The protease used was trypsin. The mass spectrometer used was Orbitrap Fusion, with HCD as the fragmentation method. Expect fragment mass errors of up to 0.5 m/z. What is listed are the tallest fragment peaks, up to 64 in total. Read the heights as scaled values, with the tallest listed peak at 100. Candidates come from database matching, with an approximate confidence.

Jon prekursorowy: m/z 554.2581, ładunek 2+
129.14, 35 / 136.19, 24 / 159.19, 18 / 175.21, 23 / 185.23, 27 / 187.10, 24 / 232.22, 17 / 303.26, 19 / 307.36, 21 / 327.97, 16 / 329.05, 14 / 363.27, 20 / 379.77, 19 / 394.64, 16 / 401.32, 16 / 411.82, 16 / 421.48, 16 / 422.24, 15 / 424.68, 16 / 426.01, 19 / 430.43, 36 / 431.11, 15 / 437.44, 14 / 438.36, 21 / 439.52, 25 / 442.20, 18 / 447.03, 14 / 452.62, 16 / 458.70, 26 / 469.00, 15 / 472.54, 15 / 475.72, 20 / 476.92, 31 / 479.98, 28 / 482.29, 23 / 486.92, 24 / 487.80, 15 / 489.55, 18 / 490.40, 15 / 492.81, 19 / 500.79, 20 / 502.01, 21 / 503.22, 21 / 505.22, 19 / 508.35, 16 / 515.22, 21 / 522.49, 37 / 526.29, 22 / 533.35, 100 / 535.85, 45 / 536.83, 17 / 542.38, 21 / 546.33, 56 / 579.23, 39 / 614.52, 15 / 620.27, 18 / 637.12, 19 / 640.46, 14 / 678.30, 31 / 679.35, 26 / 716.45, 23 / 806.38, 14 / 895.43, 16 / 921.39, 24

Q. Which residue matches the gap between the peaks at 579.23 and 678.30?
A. It works out to 99.07, which fits valine (V) (residue mass 99.07).

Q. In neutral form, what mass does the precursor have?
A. By the relation M = (m/z − 1.00728) × 2, M is 1106.502 Da.

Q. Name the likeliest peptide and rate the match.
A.
- VSDQVM[Oxidation]EAGR [99%]

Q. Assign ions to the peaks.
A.
a2 159.19
y1 175.21
b2 187.10
y2 232.22
y3 303.26
y5 579.23
y6 678.30
y7 806.38
y8 921.39

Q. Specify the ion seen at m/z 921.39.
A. The ion observed at m/z 921.39 is y8. It represents the last 8 residues (DQVMEAGR), charge 1+.

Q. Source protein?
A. Dimethylmenaquinone methyltransferase (TK0001_1870, A0A2N9AMF5), residues 303 to 312 (not unique: other genes encoding it, 1).